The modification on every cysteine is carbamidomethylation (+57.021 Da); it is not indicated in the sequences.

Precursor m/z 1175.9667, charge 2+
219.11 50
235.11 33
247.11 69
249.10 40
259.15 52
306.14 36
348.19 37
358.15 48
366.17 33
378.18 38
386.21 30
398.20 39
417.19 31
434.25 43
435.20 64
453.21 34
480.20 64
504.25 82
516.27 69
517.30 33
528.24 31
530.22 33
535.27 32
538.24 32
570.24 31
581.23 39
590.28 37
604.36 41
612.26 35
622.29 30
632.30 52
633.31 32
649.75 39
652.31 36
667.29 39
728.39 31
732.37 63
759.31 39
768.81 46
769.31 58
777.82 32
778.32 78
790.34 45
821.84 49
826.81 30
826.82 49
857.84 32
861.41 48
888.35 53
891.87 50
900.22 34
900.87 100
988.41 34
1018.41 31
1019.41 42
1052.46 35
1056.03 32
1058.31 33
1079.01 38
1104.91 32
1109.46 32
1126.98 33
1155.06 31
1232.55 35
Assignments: 504.25 = y4, 632.30 = y5 +Q, 219.11 = b2 +FA, 453.21 = b4 +FS, 988.41 = b16++, 358.15 = y3-H2O, 900.87 = y15-H3PO4++, 435.20 = b4-H2O, 732.37 = b7-H3PO4, 861.41 = b8-H3PO4, 1052.46 = b18-H3PO4++, 1126.98 = p-H3PO4++, 306.14 = int. AFS, 386.21 = int. EQK
Putative peptide: FAFSPLS(ph)EEEEEDEQKEPM (prob. 0.75); FAFS(ph)PLSEEEEEDEQKEPM (prob. 0.15)
From protein: Transmembrane protein 87A (TMEM87A, Q8NBN3) | Organism: Homo sapiens

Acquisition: Organism(s): Homo sapiens. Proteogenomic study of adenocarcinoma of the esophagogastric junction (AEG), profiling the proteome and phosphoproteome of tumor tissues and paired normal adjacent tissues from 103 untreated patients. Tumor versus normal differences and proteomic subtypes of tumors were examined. Cleaved with trypsin. These spectra were measured on autoflex.